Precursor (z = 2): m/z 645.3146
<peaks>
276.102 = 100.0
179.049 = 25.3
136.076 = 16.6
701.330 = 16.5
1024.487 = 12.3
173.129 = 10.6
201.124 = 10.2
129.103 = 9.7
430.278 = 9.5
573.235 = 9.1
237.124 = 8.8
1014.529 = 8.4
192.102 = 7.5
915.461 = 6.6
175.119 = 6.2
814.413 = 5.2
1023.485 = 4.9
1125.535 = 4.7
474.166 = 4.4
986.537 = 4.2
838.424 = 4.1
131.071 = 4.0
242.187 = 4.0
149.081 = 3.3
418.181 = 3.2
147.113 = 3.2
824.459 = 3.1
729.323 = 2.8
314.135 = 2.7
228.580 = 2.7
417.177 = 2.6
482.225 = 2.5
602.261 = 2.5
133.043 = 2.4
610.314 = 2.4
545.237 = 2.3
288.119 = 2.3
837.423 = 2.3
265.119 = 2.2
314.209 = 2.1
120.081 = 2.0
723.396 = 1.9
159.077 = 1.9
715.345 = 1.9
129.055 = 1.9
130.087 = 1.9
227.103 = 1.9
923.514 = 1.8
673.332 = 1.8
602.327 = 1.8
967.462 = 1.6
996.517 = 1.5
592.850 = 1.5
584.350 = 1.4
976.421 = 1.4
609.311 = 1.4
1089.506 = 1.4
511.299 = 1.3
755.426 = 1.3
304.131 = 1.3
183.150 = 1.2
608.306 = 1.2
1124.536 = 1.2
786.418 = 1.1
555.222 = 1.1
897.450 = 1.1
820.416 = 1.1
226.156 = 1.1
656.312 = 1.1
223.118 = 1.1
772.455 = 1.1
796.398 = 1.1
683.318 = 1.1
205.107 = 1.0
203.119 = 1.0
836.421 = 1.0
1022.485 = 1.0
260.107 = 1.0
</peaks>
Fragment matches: 179.049 y1, 276.102 y2, 976.421 y8, 1089.506 y9, 201.124 b2, 314.209 b3, 755.426 b7, 915.461 b8, 1014.529 b9, 897.450 b8-H2O, 996.517 b9-H2O, 173.129 a2, 986.537 a9, 226.156 KP internal, 227.103 PE internal, 242.187 IK internal, 260.107 C(cam)V internal, 314.135 PES internal, 474.166 PESC(cam) internal, 573.235 PESC(cam)V internal, 133.043 Imm-C(cam)
Call: TVIKPESC(cam)VPC(cam)
Match confidence: 0.99
Mods: carbamidomethylation on C8 and carbamidomethylation on C11
Calculated mass: 1288.6155 Da
Explained intensity: 51%
Bonds covered: 6 of 10
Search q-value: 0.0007
Species: Homo sapiens
Residues whose order the peaks leave open: T1-V2, K4-S7

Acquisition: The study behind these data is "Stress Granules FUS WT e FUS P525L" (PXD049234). Sample from Homo sapiens. enzyme=trypsin. Acquisition: HCD on Orbitrap Exploris 480.